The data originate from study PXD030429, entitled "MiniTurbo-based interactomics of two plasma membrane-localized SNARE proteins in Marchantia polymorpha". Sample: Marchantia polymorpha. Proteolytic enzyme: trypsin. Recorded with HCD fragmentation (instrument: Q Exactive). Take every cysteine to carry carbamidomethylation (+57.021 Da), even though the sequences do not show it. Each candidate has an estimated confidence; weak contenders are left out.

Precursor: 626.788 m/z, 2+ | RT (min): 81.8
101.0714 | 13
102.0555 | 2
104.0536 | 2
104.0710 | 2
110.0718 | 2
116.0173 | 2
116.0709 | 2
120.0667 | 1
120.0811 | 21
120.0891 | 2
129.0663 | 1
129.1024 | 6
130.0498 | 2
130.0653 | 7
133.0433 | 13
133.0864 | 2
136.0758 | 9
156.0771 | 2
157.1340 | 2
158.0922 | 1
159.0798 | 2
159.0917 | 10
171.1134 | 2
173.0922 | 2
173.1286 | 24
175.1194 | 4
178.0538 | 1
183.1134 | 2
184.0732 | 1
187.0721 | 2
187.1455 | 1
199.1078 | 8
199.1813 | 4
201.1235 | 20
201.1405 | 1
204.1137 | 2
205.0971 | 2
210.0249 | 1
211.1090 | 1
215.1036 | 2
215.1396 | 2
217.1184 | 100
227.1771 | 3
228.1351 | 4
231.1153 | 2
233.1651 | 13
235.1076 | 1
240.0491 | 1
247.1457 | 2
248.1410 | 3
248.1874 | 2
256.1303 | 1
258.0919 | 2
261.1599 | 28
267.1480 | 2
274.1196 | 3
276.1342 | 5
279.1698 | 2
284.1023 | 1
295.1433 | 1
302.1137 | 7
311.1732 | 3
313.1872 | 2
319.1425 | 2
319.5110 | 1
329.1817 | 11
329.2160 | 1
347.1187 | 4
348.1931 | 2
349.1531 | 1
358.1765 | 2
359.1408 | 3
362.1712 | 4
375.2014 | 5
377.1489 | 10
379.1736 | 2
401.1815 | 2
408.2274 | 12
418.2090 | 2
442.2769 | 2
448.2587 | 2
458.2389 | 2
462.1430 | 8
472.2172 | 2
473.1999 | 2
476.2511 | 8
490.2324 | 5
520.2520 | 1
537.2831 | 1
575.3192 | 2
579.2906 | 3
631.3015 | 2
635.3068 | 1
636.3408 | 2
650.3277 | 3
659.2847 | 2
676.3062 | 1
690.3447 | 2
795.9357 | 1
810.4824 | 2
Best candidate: TVQFVDWCPT, secure
PTMs: only the fixed ones; Monoisotopic mass: 1251.5594 Da; Explained intensity: 63%; Cleavages seen: 8 of 9; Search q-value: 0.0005; Measured neutral mass: 1251.561 Da; Residues the ladder does not order: T1-V2
Marked peaks:
y1	120.0667
y2	217.1184
y3	377.1489
b2	201.1235
b3	329.1817
b4	476.2511
b5	575.3192
b6	690.3447
y1-H2O	102.0555
y2-H2O	199.1078
y3-H2O	359.1408
b2-H2O	183.1134
b3-H2O	311.1732
b4-H2O	458.2389
a2	173.1286
a4	448.2587
int. VD	215.1036
int. VQ	228.1351
int. FV	247.1457
int. QF-CO	248.1410
int. CP	258.0919
int. DW-CO	274.1196
int. QF	276.1342
int. DW	302.1137
int. WC	347.1187
int. FVD	362.1712
int. VQF	375.2014
int. VDW	401.1815
int. DWC	462.1430
int. QFVD	490.2324
immonium Q	101.0714
immonium F	120.0811
immonium C(cam)	133.0433
immonium W	159.0917